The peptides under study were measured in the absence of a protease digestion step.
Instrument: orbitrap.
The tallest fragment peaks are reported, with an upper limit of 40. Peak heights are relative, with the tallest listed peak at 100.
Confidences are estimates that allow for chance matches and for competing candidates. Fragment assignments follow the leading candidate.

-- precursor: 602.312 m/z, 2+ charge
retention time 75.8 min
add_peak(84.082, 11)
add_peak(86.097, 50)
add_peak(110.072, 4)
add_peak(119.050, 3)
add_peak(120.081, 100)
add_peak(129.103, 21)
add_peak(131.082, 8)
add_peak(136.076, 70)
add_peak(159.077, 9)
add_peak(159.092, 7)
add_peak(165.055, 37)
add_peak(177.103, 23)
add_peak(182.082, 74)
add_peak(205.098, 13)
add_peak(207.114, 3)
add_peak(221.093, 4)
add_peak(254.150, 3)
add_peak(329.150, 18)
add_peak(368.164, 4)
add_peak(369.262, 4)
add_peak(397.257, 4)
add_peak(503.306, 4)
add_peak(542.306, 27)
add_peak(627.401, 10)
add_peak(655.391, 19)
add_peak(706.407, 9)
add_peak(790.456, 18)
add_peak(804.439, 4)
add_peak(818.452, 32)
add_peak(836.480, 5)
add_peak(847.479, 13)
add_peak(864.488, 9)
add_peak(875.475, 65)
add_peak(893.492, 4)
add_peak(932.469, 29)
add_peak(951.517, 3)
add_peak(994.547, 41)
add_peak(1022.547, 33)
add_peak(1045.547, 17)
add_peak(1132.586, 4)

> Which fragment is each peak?
y1+ (182.082), y2+ (329.150), y7+ (932.469), y8+ (1045.547), y9+ (1132.586), b2+ (159.077), b5+ (542.306), b6+ (655.391), b7+ (818.452), b8+ (875.475), b9+ (1022.547), y3-H2O+ (368.164), b3-H2O+ (254.150), a2+ (131.082), a7+ (790.456), a8+ (847.479), a9+ (994.547), int(GF-CO) (177.103), int(GF) (205.098), int(YG) (221.093), imm. L/I (86.097), imm. F (120.081), imm. Y (136.076)

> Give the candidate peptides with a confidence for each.
ASINRIYGFY - very strong, 99%

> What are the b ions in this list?
b2, b5, b6, b7, b8 and b9.

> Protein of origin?
Serine/threonine-protein phosphatase PP1-alpha catalytic subunit (PPP1CA, P62136), residues 128 to 137; number of other genes with the same peptide: 2.